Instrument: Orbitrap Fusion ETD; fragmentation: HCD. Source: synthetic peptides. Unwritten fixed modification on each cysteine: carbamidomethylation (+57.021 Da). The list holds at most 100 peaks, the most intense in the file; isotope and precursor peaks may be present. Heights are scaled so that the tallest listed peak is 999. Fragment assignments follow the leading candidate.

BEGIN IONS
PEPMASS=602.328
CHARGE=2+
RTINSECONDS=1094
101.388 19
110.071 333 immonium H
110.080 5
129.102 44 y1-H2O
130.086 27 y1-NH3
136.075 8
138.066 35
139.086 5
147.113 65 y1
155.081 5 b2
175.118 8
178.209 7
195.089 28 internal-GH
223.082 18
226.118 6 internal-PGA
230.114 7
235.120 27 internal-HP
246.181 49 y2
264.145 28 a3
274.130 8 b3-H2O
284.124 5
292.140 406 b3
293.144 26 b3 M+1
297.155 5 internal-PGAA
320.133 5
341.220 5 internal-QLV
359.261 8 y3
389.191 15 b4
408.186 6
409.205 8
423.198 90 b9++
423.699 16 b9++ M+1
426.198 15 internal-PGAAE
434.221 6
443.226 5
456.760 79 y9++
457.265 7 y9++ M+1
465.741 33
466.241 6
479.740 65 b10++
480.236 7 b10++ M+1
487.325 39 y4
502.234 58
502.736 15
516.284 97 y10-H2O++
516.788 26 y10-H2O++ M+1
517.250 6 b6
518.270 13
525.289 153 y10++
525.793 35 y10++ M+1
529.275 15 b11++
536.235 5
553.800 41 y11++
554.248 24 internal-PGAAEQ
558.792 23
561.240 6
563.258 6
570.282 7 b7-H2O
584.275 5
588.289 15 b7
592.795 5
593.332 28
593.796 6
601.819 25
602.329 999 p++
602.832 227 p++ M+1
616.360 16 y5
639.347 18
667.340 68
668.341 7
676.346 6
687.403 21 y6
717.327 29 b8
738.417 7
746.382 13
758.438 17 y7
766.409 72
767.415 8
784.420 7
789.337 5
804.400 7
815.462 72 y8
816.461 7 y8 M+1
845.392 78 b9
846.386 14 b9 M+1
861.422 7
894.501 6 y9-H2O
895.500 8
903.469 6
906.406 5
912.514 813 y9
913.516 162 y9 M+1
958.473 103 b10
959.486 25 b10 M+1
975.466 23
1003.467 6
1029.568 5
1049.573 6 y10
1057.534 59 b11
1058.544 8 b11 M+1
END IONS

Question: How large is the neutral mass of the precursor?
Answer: 1202.641 Da, obtained as 2 × (m/z − 1.00728).

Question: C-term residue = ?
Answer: Lysine, written K.

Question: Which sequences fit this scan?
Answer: PGHPGAAEQLVK
Probability correct: 99%

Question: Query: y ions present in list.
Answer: y1, y2, y3, y4, y5, y6, y7, y8, y9, y10 and y11.

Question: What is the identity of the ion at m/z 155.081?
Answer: That peak, m/z 155.081, is b2: the first 2 residues (PG), charge 1+.

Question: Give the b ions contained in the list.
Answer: b2, b3, b4, b6, b7, b8, b9, b10 and b11.